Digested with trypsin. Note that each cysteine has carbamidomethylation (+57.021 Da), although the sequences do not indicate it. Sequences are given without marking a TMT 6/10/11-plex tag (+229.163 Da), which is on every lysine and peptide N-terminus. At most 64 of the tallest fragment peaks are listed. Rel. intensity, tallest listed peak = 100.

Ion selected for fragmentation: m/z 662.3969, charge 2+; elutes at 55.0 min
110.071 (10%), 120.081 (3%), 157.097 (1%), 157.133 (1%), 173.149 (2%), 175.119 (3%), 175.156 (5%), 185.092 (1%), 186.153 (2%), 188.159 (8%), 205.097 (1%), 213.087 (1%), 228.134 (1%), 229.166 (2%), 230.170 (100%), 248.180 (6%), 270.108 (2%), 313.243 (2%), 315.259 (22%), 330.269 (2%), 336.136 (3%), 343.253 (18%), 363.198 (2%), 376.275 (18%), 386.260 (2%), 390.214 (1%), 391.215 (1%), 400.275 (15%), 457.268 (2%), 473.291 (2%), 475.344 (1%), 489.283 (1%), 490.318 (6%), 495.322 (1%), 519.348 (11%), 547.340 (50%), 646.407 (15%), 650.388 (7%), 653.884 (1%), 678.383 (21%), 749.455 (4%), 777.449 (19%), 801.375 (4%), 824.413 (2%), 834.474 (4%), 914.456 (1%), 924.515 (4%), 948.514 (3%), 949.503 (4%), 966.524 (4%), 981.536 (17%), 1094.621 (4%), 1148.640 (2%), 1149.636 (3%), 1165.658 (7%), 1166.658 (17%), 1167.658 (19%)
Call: IGFMVGNK (99%)
Calculated monoisotopic mass: 1322.7786 Da | Error: +0.5 ppm | Matched intensity: 73% | Cleavages seen: 7 of 7 | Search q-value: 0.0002 | Residues whose order the peaks leave open: none
Peak annotations:
230.170	tag ion
547.340	b3
315.259	a1
678.383	b4
777.449	b5
343.253	b1
376.275	y1
981.536	y7
646.407	y4
400.275	b2
519.348	a3
650.388	a4
490.318	y2
749.455	a5
834.474	b6
924.515	y6
120.081	Imm-F
948.514	b7
336.136	GFM internal
473.291	y2-NH3
653.884	parent-NH3^2
205.097	GF internal
157.097	VG internal